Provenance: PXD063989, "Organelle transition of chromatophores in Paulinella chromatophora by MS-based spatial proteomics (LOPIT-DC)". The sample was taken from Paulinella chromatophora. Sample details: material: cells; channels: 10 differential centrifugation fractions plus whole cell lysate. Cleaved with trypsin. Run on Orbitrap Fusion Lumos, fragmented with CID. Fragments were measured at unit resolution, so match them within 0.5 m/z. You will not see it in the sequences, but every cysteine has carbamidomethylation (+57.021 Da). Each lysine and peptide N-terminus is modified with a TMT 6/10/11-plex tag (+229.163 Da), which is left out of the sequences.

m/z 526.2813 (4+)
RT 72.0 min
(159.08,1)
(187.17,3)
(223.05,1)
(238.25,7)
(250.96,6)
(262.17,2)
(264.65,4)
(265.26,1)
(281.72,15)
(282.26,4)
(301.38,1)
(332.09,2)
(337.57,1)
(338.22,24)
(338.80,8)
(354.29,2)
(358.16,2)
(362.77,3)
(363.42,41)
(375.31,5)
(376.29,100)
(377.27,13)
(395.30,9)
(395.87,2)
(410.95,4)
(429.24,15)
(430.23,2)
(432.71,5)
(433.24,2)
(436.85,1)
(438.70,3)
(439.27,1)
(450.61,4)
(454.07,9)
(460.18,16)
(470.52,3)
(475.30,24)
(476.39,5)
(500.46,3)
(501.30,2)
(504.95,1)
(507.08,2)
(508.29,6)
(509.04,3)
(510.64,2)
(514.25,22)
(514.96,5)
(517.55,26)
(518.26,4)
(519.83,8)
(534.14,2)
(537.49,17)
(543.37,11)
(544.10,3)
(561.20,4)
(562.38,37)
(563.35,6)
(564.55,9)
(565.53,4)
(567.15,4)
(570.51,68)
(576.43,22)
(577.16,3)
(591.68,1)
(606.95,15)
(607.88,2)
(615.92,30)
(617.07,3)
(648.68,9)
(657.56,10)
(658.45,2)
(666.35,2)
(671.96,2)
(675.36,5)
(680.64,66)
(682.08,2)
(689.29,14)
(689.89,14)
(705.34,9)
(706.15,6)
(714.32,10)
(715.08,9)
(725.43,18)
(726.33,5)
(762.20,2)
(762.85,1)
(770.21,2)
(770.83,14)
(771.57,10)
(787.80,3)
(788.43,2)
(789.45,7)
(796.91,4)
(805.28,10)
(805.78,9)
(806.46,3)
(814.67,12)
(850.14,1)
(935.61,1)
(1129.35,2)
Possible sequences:
- QAVM[Oxidation]NPENTFYSVK	99%
Modifications: oxidation on M4
Formula: C88[13C]8H150N20[15N]2O28S
Calculated mass: 2101.0920 Da
Share of listed intensity explained: 56%
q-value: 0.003
Measured neutral mass: 2101.096 Da
Order not shown by the fragments: Q1-A2, P6-E7, N8-T9
Peak annotations: y(1) at 376.29, y(2) at 475.30, y(2)++ at 238.25, y(3) at 562.38, y(3)++ at 281.72, y(4) at 725.43, y(4)++ at 363.42, y(9)++ at 657.56, y(10)++ at 714.32, y(11)++ at 787.80, b(2) at 429.24, b(4) at 675.36, b(4)++ at 338.22, b(5) at 789.45, b(5)++ at 395.30, b(7)++ at 508.29, b(9)++ at 615.92, b(10)++ at 689.29, b(11)++ at 770.83, b(12)++ at 814.67, y(10)-H2O++ at 705.34, b(9)-H2O++ at 606.95, b(10)-H2O++ at 680.64, b(12)-H2O++ at 805.28, y(1) iso1 at 377.27, b(2) iso1 at 430.23, y(2) iso1 at 476.39, y(3) iso1 at 563.35, y(4) iso1 at 726.33